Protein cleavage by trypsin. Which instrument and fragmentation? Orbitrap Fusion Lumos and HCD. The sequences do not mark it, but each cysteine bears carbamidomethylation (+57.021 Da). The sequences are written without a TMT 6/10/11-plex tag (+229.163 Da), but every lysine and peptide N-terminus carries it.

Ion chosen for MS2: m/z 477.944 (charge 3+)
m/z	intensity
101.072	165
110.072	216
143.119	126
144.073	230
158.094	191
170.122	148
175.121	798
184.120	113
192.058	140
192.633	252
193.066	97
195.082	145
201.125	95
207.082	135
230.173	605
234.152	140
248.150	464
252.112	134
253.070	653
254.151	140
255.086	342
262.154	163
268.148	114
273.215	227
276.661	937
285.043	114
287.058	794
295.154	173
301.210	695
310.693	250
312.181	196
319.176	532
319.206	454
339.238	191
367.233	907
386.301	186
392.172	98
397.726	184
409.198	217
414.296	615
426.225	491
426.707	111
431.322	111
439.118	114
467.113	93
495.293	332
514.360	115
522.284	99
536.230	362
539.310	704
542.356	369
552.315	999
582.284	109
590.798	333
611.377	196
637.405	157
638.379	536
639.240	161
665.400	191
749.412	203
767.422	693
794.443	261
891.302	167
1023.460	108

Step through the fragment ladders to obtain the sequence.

The 3+ precursor at m/z 477.944 corresponds to a neutral mass of 1430.810 Da.

From a start of water plus a proton (19.018), the y ions read from the C-terminal end:
y1 175.121: +156.103 = R
y2 312.181: +137.060 = H
y3 426.225: +114.044 = N
y4 539.310: +113.085 = L/I
y5 638.379: +99.069 = V
y6 767.422: +129.043 = E
MH+ minus the last y ion: 664.40 = a gap that this step does not resolve

b ladder, starting at 1.007 for a proton, read from the N-terminus:
b1 367.233: +366.226 = H with the terminal +229.16
b2 495.293: +128.060 = Q
b3 552.315: +57.022 = G
b4 665.400: +113.085 = L/I
b5 794.443: +129.043 = E

The spectrum is assigned to HQGIEVINHR, calculated mass 1430.795 Da. Note that the steps do not separate L from I.

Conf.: 0.99
Fragment matches: 101.072 imm(Q) | 110.072 imm(H) | 158.094 y1-NH3 | 175.121 y1 | 184.120 b1^2 | 230.173 whole tag | 248.150 b2^2 | 252.112 int. NH | 268.148 b3-NH3^2 | 276.661 b3^2 | 295.154 y2-NH3 | 312.181 y2 | 339.238 a1 | 367.233 b1 | 397.726 b5^2 | 409.198 y3-NH3 | 426.225 y3 | 495.293 b2 | 522.284 y4-NH3 | 539.310 y4 | 552.315 b3 | 637.405 a4 | 638.379 y5 | 665.400 b4 | 749.412 y6-H2O | 767.422 y6 | 794.443 b5